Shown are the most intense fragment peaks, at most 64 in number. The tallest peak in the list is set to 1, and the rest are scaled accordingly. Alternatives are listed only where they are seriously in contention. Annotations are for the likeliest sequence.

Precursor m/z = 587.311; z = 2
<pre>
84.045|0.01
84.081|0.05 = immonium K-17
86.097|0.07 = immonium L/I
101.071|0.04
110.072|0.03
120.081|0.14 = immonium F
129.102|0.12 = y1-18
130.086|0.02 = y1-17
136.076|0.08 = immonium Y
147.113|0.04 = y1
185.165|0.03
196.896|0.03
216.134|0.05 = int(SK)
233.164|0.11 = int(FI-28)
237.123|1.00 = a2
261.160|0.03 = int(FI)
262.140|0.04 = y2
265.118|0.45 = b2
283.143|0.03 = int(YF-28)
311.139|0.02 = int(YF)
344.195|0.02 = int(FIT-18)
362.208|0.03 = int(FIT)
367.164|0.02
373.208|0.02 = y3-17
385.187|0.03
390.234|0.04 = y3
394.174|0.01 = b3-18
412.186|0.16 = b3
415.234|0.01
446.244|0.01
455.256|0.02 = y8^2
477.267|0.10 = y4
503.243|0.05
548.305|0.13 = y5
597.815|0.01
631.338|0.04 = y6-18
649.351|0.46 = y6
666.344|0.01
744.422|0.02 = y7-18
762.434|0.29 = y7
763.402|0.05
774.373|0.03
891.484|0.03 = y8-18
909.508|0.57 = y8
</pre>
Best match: TYFITASKDK - 99%
Molecular formula: C54H84N12O17
Monoisotopic mass: 1172.6077 Da
Intensity explained: 92%
Cleavages seen: 8 of 9
Neutral mass: 1172.607 Da

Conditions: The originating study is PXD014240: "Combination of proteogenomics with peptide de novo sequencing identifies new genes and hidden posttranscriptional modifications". Species of origin: Sordaria macrospora. Conditions of this sample: strain: R19027 (wild type); genotype: wild type; genome: PRJNA391581; material: mycelium; time: 7 days; medium: BMM liquid medium; method: trypsin digestion, pH 8. Protease used: trypsin.